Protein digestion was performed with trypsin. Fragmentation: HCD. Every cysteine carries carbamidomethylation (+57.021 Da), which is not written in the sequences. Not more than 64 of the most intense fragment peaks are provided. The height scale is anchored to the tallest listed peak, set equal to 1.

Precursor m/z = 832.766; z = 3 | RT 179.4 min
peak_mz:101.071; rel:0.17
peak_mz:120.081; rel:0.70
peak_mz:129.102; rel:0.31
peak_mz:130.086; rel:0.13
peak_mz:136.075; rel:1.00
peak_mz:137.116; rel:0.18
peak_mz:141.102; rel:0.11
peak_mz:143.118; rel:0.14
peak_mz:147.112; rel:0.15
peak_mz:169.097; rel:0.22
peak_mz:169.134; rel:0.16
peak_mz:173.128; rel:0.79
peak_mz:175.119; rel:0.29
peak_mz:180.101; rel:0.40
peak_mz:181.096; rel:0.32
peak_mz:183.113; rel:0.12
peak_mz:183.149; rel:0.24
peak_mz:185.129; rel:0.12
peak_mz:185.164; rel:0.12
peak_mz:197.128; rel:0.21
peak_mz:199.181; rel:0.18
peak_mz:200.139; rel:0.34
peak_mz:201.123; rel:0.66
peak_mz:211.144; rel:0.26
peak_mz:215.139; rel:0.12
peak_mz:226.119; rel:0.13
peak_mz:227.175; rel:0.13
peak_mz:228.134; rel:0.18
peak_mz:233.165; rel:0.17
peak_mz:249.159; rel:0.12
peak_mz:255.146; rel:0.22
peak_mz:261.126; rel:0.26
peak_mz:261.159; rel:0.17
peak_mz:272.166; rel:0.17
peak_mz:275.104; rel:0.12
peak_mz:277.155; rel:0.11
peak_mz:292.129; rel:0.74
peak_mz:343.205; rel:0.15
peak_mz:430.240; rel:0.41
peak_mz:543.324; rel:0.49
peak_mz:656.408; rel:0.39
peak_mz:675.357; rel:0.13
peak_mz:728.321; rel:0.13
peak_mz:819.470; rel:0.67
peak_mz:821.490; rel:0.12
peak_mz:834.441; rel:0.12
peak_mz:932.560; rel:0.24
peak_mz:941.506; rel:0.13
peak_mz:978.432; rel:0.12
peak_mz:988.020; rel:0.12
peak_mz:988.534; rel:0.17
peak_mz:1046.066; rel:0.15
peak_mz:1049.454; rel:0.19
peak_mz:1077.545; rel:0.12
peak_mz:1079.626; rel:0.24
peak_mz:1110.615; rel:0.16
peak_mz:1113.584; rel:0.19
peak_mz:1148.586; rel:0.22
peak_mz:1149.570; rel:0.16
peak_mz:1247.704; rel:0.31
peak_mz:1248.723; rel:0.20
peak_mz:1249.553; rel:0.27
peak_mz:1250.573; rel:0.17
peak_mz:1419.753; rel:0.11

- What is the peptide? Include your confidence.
  SLASYGVRQDGDPAFLYLLSAPR
Confidence: 99%

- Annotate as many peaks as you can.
  175.119 [y1]; 343.205 [y3]; 430.240 [y4]; 543.324 [y5]; 656.408 [y6]; 819.470 [y7]; 932.560 [y8]; 1079.626 [y9]; 1247.704 [y11]; 1419.753 [y13]; 988.020 [y18²⁺]; 1148.586 [y21²⁺]; 201.123 [b2]; 272.166 [b3]; 834.441 [b8]; 1077.545 [b10]; 255.146 [y2-NH3]; 183.113 [b2-H2O]; 173.128 [a2]; 141.102 [PA-CO internal]; 169.097 [PA internal]; 185.129 [LA internal]; 199.181 [LL-CO internal]; 227.175 [LL internal]; 233.165 [FL-CO internal]; 249.159 [LY-CO internal]; 261.159 [FL internal]; 277.155 [LY internal]; 101.071 [immonium Q]; 120.081 [immonium F]; 136.075 [immonium Y]

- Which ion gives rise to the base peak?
  What appears at m/z 136.075 is immonium Y, namely the immonium ion of tyrosine.

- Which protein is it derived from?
  Sharpin (SHARPIN, Q9H0F6), residues 282 to 304.

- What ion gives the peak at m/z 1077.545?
  m/z 1077.545 represents b10, namely the first 10 residues (SLASYGVRQD), charge 1+.

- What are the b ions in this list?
  b2, b3, b8 and b10.